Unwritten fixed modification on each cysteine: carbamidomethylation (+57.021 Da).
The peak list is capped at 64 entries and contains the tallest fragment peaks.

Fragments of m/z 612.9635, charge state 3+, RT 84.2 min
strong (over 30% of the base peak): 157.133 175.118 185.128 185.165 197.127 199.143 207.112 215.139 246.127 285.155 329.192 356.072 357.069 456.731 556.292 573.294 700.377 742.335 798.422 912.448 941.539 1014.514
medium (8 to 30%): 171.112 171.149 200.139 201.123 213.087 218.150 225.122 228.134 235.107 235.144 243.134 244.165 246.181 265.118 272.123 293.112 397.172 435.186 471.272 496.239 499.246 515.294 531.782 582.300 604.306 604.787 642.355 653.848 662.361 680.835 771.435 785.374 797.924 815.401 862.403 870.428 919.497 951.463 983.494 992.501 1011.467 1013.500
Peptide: IAYEAFETPN(deam)ANPDRK
Confidence: 0.90
Lower-ranked matches: IAYEAFETPNAN(deam)PDRK (confidence 0.05)
Explained intensity: 17%; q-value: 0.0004; Taxon: Aquifex aeolicus; Stretches of unproven order: Y3-E4, A5-E7, A11-N12, P13-K16
Fragment ions, assuming the first: 515.294: y4, 700.377: y6, 815.401: y7, 912.448: y8, 456.731: y8 2+, 1013.500: y9, 680.835: y12 2+, 862.403: y15 2+, 185.128: b2, 157.133: a2

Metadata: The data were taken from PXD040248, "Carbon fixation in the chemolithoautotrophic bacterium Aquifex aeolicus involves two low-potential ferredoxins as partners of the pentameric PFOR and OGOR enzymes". Origin (species): Aquifex aeolicus. Sample details: strain: VF5; material: cells; medium: SME mineral medium with thiosulfate under H2/CO2; time: late exponential phase; extract: total protein extract (5% SDS), S-Trap digestion. Cleaved with trypsin. Spectra were recorded on Q Exactive using HCD fragmentation.